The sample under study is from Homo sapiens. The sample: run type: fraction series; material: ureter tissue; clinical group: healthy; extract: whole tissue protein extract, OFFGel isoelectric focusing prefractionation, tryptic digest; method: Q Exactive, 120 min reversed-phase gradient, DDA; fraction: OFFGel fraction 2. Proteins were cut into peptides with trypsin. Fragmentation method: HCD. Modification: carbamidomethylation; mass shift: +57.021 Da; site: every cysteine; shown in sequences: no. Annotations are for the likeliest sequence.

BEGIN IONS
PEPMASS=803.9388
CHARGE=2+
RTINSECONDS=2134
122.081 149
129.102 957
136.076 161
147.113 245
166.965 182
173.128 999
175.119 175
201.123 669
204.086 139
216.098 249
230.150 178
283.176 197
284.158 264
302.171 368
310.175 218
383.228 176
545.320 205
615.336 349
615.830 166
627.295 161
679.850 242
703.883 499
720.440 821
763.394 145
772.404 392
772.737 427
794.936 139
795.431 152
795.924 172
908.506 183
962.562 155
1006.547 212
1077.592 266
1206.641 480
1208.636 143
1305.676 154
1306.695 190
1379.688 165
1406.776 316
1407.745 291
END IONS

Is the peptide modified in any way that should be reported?
None to report.

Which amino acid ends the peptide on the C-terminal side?
Lysine (K)

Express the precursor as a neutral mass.
1605.863 Da, the result of (m/z minus 1.00728) times 2.

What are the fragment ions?
- y1, 147.113
- y2, 310.175
- y6, 720.440
- y8, 962.562
- y9, 1077.592
- y10, 1206.641
- y12²⁺, 703.883
- b2, 201.123
- b3, 302.171
- y1-H2O, 129.102
- b3-H2O, 284.158
- b4-H2O, 383.228
- b6-H2O, 627.295
- a2, 173.128
- parent-H2O²⁺, 794.936
- parent-NH3²⁺, 795.431
- internal PGK, 283.176
- immonium Y, 136.076

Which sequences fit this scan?
TVTVEDLEPGKKYK [high]

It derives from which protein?
Tenascin-X (TNXB, P22105), residues 3501 to 3514.

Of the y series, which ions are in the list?
y1, y2, y6, y8, y9, y10 and y12.